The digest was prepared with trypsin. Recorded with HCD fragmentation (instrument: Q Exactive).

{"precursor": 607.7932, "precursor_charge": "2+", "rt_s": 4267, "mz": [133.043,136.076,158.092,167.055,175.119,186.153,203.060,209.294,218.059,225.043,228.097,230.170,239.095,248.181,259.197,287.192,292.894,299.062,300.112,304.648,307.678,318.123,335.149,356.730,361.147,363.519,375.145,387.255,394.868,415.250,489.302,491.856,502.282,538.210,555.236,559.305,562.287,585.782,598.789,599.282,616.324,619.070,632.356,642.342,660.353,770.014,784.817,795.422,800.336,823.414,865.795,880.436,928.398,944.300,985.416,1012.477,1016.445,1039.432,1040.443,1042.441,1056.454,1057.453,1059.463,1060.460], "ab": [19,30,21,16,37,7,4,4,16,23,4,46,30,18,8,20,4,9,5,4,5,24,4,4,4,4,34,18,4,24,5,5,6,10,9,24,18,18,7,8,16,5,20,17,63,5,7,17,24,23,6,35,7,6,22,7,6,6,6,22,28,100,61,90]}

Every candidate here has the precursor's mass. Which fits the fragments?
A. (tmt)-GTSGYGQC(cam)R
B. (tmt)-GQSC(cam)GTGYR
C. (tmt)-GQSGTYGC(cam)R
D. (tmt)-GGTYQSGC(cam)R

Option C, (tmt)-GQSGTYGC(cam)R. Number of matched b and y ions: 5 for A, 6 for B, 12 for C and 6 for D.

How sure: confident, 99%
Peak annotations: y1 = 175.119; y2 = 335.149; y4 = 555.236; y7 = 800.336; y8 = 928.398; b1 = 287.192; b2 = 415.250; b3 = 502.282; b4 = 559.305; b5 = 660.353; b6 = 823.414; b7 = 880.436; y1-NH3 = 158.092; y2-NH3 = 318.123; y3-NH3 = 375.145; y4-NH3 = 538.210; b5-H2O = 642.342; a1 = 259.197; a2 = 387.255; a5 = 632.356; a6 = 795.422; precursor-H2O++ = 598.789; precursor-NH3++ = 599.282; imm. C(cam) = 133.043; imm. Y = 136.076; tag ion = 230.170